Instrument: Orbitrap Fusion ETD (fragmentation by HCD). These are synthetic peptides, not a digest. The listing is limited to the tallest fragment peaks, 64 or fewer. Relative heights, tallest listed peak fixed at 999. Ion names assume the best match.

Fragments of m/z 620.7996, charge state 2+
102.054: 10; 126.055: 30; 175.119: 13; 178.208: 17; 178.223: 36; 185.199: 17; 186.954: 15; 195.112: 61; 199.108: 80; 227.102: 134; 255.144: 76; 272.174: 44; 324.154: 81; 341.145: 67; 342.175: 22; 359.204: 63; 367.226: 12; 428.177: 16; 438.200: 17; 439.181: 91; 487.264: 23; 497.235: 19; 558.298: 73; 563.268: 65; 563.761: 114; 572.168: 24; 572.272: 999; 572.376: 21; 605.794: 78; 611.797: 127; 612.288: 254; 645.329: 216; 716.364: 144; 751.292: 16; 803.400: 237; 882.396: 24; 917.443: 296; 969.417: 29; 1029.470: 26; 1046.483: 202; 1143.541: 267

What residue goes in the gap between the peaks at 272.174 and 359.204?
Subtraction gives 87.030, which matches the residue mass of serine (S) (87.032).

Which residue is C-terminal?
It is arginine (R).

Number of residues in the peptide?
The peptide is 12 residues long.

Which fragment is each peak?
175.119 -> y1, 272.174 -> y2, 359.204 -> y3, 487.264 -> y4, 558.298 -> y5, 645.329 -> y6, 716.364 -> y7, 803.400 -> y8, 917.443 -> y9, 1046.483 -> y10, 1143.541 -> y11, 572.272 -> y11^2+, 195.112 -> b2, 324.154 -> b3, 438.200 -> b4, 882.396 -> b9, 969.417 -> b10, 255.144 -> y2-NH3, 342.175 -> y3-NH3, 1029.470 -> y10-NH3, 563.268 -> y11-H2O^2+, 563.761 -> y11-NH3^2+, 611.797 -> prec-H2O^2+, 612.288 -> prec-NH3^2+, 199.108 -> internal-PE-CO, 227.102 -> internal-PE, 341.145 -> internal-PEN, 428.177 -> internal-PENS, 102.054 -> immonium E

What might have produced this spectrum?
PPENSASAQSPR (prob. 99%)

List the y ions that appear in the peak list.
y1, y2, y3, y4, y5, y6, y7, y8, y9, y10 and y11.